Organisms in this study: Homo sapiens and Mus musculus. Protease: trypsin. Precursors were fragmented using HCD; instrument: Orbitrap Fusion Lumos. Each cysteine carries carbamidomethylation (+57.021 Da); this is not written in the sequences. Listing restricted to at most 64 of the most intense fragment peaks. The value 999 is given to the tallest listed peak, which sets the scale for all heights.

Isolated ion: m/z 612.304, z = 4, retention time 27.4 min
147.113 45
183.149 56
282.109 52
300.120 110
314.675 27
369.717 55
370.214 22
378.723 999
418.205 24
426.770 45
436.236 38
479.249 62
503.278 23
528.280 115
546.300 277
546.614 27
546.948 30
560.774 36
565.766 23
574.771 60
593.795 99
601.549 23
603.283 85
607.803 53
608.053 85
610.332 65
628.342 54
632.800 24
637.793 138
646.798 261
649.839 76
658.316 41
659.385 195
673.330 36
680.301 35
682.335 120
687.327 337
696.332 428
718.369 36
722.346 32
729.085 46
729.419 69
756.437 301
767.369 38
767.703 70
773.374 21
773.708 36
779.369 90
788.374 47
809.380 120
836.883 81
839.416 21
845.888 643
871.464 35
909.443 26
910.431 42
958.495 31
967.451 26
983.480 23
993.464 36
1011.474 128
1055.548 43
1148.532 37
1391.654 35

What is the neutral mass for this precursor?
2445.187 Da [(m/z − 1.00728) × 4].

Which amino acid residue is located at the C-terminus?
Lysine (K).

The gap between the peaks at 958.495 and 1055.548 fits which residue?
Taking the difference yields 97.053, in agreement with proline (P), residue mass 97.053.

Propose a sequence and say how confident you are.
TTRTFSDTTHGSVPSDPLGRADK (99%)

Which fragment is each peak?
378.723 (y7^2); 845.888 (b16^2); 696.332 (b13^2); 687.327 (b13-H2O^2); 756.437 (y7); 546.300 (y5); 646.798 (b12^2); 659.385 (y6); 637.793 (b12-H2O^2); 1011.474 (b9); 809.380 (b7); 528.280 (y10^2); 300.120 (int(PSD)); 779.369 (b15-H2O^2); 608.053 (parent-NH3^4); 603.283 (b11^2); 836.883 (b16-H2O^2); 649.839 (y13^2); 767.703 (b22^3+i); 610.332 (int(PLGRAD)); 479.249 (y14^3); 574.771 (b10^2); 369.717 (y7-H2O^2); 607.803 (parent-H2O^4); 282.109 (int(PSD-H2O)); 788.374 (b15^2); 147.113 (y1); 1055.548 (y10); 910.431 (b8); 767.369 (b22^3); 436.236 (y8^2); 1148.532 (b10); 718.369 (y14^2); 993.464 (b9-H2O); 871.464 (y8); 1391.654 (b13); 958.495 (y9); 546.948 (y16^3+i); 546.614 (y16^3); 565.766 (b10-H2O^2); 983.480 (a9)

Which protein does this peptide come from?
Leucine zipper protein 1 (LUZP1, Q86V48, Homo sapiens), residues 507 to 529.

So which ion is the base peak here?
m/z 378.723 = y7^2; the last 7 residues (PLGRADK), charge 2+.